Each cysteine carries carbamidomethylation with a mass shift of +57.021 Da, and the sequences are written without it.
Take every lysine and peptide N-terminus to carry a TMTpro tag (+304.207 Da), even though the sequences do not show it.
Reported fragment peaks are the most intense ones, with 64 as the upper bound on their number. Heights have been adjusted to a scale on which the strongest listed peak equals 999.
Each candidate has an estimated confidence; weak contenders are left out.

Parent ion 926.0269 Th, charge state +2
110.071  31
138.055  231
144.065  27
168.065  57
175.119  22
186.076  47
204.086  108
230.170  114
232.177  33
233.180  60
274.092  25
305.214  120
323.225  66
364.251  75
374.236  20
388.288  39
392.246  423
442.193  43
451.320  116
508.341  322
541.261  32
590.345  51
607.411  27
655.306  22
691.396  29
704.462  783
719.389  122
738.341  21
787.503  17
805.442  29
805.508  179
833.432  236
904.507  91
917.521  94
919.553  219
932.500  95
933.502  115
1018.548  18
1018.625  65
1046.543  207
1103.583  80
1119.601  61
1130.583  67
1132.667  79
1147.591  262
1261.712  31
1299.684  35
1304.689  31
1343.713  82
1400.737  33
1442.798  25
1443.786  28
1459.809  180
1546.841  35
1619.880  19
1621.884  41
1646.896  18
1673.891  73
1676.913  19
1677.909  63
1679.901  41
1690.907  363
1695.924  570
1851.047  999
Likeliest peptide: SPTENVNTPVGK (very strong)
Theoretical neutral mass: 1850.0395 Da | Share of listed intensity explained: 67% | Cleavages seen: 10 of 11 | From protein: MAP kinase-activating death domain protein (Madd, O08873) | Position in protein: 1038-1049 | Order not fixed by the main ion series: P2-T3
Interpreted peaks: 305.214: whole tag; 364.251: a1; 392.246: b1; 442.193: internal-PTEN; 451.320: y1; 508.341: y2; 541.261: internal-PTENV; 590.345: b3; 607.411: y3; 655.306: internal-PTENVN; 691.396: a4; 704.462: y4; 719.389: b4; 787.503: y5-H2O; 805.442: a5; 805.508: y5; 833.432: b5; 904.507: a6; 917.521: p-NH3(2+); 919.553: y6; 932.500: b6; 1018.548: a7; 1018.625: y7; 1046.543: b7; 1119.601: a8; 1132.667: y8; 1147.591: b8; 1261.712: y9; 1343.713: b10; 1400.737: b11; 1459.809: y11; 1851.047: p

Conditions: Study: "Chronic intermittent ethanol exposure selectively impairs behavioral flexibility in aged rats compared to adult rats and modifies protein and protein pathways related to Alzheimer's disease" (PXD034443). The origin of the sample is Rattus norvegicus. Sample conditions: material: hippocampus; time: young adult (8 weeks old at start); tmt mix: ethanol gavage and water gavage rats; fraction: 24. Proteins were cut into peptides with trypsin. What were the spectra measured on? Q Exactive HF.